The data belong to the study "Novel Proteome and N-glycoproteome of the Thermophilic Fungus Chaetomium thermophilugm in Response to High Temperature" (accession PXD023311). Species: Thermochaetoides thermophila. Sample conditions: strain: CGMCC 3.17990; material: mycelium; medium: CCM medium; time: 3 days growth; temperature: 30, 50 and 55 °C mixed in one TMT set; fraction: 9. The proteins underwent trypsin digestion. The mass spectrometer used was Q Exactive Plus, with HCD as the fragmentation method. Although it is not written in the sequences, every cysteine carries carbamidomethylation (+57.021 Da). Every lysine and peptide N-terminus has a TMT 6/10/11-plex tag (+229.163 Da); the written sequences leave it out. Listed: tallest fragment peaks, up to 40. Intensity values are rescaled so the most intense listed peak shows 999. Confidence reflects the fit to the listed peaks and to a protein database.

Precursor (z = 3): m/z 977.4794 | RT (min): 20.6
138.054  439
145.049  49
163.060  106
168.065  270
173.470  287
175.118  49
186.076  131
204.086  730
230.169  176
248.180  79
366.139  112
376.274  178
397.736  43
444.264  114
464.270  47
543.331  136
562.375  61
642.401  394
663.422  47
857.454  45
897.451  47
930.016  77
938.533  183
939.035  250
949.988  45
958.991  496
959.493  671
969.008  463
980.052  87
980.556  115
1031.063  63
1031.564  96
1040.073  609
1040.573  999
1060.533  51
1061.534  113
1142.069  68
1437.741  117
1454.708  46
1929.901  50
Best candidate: VDVVPLSN[+1054.3700]CTSVK
Reliability: 90%
Modifications: an N-glycan of composition HexNAc2Hex4 on N8 | Formula: C116[13C]8H210N20[15N]2O55S | Mass error: -2.7 ppm | Explained intensity: 59% | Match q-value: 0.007 | Organism: Chaetomium thermophilum | Measured neutral mass: 2929.416 Da | Stretches of unproven order: V1-D2, P5-C9, S11-V12
Annotated peaks: 376.274 [y1] | 562.375 [y3] | 663.422 [y4] | 444.264 [b2] | 543.331 [b3] | 642.401 [b4] | 138.054 [HexNAc fragment oxonium] | 168.065 [HexNAc-2H2O oxonium] | 186.076 [HexNAc-H2O oxonium] | 204.086 [HexNAc oxonium] | 366.139 [HexHexNAc oxonium] | 938.533 [Y0++] | 1040.073 [Y1++] | 230.169 [intact tag] | 939.035 [Y0++ iso1] | 1040.573 [Y1++ iso1]